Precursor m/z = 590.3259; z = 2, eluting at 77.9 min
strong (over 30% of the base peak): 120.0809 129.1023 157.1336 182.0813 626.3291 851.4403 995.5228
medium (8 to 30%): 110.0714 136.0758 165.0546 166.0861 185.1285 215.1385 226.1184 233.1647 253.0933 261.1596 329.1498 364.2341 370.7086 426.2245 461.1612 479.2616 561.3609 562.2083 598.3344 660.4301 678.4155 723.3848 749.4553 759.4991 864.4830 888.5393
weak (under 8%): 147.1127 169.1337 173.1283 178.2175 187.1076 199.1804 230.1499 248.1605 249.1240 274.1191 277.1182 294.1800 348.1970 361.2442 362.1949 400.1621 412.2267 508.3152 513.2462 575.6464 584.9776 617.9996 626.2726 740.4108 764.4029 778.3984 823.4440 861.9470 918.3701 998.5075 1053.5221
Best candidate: AIMDAGIFITK
Estimated confidence: 0.99
PTMs: none
Formula: C54H90N12O15S
Calculated monoisotopic mass: 1178.6369 Da
Backbone bonds with an ion: 8 of 10
Protein: Phosphatidylinositol-3,5-bisphosphate 3-phosphatase MTMR8 (MTMR8, Q96EF0)
Organism: Homo sapiens
Observed mass: 1178.637 Da
Assigned peaks: {"y1": 147.11, "y2": 248.16, "y3": 361.24, "y4": 508.32, "y6": 678.42, "y7": 749.46, "y8": 864.48, "y9": 995.52, "b2": 185.13, "y1-18": 129.10, "y2-18": 230.15, "a2": 157.13, "immonium F": 120.08}
Another precursor seems to contribute: IIHDFPQFY [z=2] - y1 182.08, y2 329.15, b3 364.23, b4 479.26, b5 626.33, b6 723.38, b7 851.44, b8 998.51

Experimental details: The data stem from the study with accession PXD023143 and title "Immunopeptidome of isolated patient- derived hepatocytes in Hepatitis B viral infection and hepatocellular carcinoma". The sample derives from Homo sapiens. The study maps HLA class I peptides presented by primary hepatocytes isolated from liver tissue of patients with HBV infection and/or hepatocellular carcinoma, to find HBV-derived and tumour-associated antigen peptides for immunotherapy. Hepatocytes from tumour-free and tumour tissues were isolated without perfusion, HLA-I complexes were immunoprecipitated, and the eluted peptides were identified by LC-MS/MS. Sample conditions: extract: HLA-I bound peptides (immunoprecipitation). Digestion: none; peptides measured without protease treatment. Spectra were recorded on Orbitrap Fusion Lumos using HCD fragmentation.